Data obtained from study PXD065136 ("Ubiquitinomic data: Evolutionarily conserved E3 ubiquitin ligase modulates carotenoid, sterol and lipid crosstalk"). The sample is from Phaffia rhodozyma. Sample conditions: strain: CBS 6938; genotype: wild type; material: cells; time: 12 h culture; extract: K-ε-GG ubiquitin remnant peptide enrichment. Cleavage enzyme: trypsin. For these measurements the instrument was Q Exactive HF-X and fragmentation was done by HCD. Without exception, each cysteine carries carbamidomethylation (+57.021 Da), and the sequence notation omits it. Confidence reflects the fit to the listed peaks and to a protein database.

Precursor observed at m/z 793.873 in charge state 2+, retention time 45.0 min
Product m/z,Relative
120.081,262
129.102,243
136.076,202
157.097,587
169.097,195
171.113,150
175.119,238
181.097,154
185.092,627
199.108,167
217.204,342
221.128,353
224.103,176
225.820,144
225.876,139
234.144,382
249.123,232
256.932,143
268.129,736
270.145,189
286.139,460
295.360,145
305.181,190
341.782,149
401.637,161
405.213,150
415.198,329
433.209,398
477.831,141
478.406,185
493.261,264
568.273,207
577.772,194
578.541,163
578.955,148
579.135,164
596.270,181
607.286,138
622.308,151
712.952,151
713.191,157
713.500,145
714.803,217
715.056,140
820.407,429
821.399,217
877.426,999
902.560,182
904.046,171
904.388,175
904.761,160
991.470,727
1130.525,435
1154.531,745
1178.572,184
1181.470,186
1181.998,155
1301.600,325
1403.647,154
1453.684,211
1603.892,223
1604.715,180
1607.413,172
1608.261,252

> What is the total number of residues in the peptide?
Residues: 15.

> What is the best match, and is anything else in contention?
SPTFYNGPTESTASK
P(correct): 0.99

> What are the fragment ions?
  877.426 y9+
  1154.531 y11+
  268.129 b3-H2O+
  991.470 y10+
  185.092 b2+
  157.097 a2+
  286.139 b3+
  820.407 y8+
  433.209 b4+
  234.144 y2+
  221.128 int(TF-CO)
  415.198 b4-H2O+
  1301.600 y12+
  493.261 y5+
  120.081 imm F
  129.102 y1-H2O+
  249.123 int(TF)
  568.273 a5+
  136.076 imm Y
  577.772 y11++
  305.181 y3+
  596.270 b5+
  199.108 int(PT)
  181.097 int(PT-H2O)
  622.308 y6+
  405.213 a4+
  171.113 int(PT-CO)

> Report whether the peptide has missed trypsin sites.
The peptide contains none.

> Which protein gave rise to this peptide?
Uncharacterized protein (A0A0F7SVB6), residues 45 to 59.